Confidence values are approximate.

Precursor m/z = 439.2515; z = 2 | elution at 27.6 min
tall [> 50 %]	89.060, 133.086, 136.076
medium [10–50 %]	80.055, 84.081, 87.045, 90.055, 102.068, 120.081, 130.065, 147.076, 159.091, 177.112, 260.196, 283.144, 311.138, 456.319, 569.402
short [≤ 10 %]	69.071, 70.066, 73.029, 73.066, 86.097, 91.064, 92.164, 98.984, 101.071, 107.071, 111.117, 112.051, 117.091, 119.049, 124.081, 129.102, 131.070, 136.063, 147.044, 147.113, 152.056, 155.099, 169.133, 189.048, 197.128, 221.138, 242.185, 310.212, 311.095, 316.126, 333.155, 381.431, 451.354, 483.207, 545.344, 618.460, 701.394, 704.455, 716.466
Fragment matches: y1 = 90.055; y2 = 147.076; y3 = 333.155; b2 = 242.185; b5 = 545.344; immonium K-17 = 84.081; immonium L/I = 86.097; immonium F = 120.081; immonium W = 159.091
Match: KLVGFWGA, 90%
Calculated mass: 876.4858 Da | Intensity explained: 17% | Cleavages seen: 4 of 7 | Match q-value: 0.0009 | Protein match: Tryptophan--tRNA ligase (trpS, Q9AC05) | Position in protein: 337-344 | Neutral mass: 876.488 Da

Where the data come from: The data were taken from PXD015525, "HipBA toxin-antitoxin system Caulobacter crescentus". The specimen is from Caulobacter vibrioides NA1000. The study examines three hipBA toxin-antitoxin modules in Caulobacter crescentus and their role in antibiotic persistence and phosphorylation of aminoacyl-tRNA synthetases. These runs are an initial phosphoproteome of unstressed wild-type NA1000 in exponential growth, analysed as strong cation exchange fractions enriched for phosphopeptides. Sample details: strain: NA1000; material: cells; genotype: wild type; time: exponential phase; medium: PYE; extract: SCX fraction, IMAC phosphopeptide enrichment. Digestion of the proteins employed trypsin. The peptide ions were fragmented by HCD; the mass spectrometer was Q Exactive.